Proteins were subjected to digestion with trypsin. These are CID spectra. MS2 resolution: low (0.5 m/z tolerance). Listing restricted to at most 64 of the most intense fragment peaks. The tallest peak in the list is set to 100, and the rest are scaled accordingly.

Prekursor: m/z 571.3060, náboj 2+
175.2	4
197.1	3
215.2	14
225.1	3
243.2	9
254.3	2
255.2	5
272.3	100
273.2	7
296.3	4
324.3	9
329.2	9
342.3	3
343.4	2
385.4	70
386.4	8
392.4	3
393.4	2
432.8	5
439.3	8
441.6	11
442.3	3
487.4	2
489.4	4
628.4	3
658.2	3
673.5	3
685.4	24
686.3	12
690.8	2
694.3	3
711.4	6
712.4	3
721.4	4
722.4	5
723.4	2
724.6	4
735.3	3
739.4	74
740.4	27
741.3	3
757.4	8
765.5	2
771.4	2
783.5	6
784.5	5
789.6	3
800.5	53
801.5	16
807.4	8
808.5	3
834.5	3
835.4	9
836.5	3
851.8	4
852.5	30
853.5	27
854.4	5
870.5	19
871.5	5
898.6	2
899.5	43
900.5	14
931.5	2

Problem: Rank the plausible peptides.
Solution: EIVDNWLPR (prob. 99%)

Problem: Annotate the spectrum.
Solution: 175.2 = y1; 272.3 = y2; 385.4 = y3; 685.4 = y5; 800.5 = y6; 899.5 = y7; 243.2 = b2; 342.3 = b3; 757.4 = b6; 870.5 = b7; 254.3 = y2-H2O; 255.2 = y2-NH3; 783.5 = y6-NH3; 225.1 = b2-H2O; 324.3 = b3-H2O; 439.3 = b4-H2O; 739.4 = b6-H2O; 852.5 = b7-H2O; 215.2 = a2; 386.4 = y3 M+1; 686.3 = y5 M+1; 801.5 = y6 M+1; 871.5 = b7 M+1; 900.5 = y7 M+1